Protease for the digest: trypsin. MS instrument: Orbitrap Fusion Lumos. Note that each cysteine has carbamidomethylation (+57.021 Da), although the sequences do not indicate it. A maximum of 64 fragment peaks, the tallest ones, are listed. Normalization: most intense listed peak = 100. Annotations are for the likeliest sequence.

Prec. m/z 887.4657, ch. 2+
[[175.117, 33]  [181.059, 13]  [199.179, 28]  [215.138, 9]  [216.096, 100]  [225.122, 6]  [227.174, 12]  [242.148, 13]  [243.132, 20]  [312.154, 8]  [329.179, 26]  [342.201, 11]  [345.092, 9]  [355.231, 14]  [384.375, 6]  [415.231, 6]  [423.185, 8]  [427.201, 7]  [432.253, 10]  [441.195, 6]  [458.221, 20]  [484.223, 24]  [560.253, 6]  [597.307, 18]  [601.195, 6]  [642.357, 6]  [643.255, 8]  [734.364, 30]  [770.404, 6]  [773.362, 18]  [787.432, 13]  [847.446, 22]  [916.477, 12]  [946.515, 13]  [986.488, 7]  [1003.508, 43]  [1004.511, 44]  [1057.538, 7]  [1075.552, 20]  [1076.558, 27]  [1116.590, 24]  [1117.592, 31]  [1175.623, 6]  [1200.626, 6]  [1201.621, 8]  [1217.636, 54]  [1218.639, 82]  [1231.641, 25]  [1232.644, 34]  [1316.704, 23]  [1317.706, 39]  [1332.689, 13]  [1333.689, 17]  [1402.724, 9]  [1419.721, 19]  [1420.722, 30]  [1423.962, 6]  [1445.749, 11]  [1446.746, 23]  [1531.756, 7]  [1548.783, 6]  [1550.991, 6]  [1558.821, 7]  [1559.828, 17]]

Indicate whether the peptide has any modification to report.
No, nothing to report.

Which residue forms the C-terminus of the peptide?
The residue is arginine (R).

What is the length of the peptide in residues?
Number of residues: 15.

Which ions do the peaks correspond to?
216.096 (b2) | 1217.636 (y10) | 1004.511 (y8 iso1) | 1003.508 (y8) | 175.117 (y1) | 1117.592 (y9 iso1) | 329.179 (b3) | 1116.590 (y9) | 1316.704 (y11) | 458.221 (b4) | 787.432 (y6) | 916.477 (y7) | 342.201 (LEV internal) | 1445.749 (y12) | 432.253 (y3) | 312.154 (b3-NH3) | 1558.821 (y13) | 986.488 (y8-NH3) | 642.357 (y5-NH3) | 415.231 (y3-NH3) | 441.195 (b4-NH3) | 770.404 (y6-NH3)

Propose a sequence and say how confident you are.
1. SQLEVTLSEQNIKER (0.99)
Apparently also in the isolation window: IIQSTGVEVIHLGHDR (2+), giving 227.174 (b2) | 355.231 (b3) | 427.201 (y3) | 484.223 (y4) | 597.307 (y5) | 734.364 (y6) | 847.446 (y7) | 946.515 (y8) | 1075.552 (y9) | 1231.641 (y11) | 1332.689 (y12) | 1419.721 (y13)